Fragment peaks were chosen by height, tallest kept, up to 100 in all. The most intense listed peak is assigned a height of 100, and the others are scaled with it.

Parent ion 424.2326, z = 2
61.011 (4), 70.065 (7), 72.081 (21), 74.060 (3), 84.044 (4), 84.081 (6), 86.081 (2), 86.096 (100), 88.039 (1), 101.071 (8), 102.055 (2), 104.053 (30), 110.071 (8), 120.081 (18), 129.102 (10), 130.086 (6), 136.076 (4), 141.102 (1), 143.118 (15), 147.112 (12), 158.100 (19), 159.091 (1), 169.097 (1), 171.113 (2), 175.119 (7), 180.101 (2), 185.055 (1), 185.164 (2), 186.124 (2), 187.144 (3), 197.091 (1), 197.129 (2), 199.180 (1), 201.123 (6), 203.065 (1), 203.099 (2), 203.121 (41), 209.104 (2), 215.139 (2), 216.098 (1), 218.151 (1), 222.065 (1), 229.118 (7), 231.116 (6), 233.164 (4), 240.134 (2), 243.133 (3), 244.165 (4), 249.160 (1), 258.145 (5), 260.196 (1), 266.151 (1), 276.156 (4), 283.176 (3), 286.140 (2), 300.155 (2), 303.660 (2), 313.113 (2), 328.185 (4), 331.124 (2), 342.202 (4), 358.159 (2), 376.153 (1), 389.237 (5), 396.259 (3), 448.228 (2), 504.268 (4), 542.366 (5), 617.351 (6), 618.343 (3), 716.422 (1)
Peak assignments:
72.08 → Imm-V
84.04 → Imm-E-H2O
84.08 → Imm-K-NH3
86.10 → Imm-L/I
88.04 → Imm-D
102.06 → Imm-E
104.05 → Imm-M
129.10 → y1-H2O
130.09 → y1-NH3
147.11 → y1
201.12 → int(ID-CO)
203.12 → a2
215.14 → int(LE-CO)
229.12 → int(ID)
231.12 → b2
243.13 → int(LE)
258.15 → y2-H2O
276.16 → y2
328.19 → int(VID)
342.20 → int(IDL)
358.16 → int(DLE)
389.24 → y3
504.27 → y4
617.35 → y5
716.42 → y6
Plausible peptides:
- MVIDLEK | 99%
Molecular formula: C37H66N8O12S; Theoretical neutral mass: 846.4521 Da; Intensity explained: 64%; Bond coverage: 6 of 6; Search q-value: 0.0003; Observed mass: 846.451 Da; Order taken from the database: none

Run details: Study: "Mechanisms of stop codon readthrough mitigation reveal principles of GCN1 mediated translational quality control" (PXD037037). The study covers Caenorhabditis elegans and Homo sapiens. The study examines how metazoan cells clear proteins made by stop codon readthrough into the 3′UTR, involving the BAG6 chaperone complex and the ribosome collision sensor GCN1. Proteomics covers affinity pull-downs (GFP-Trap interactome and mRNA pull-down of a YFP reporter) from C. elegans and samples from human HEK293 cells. The peptides result from digestion with trypsin. MS instrument: Q Exactive HF | fragmentation: HCD.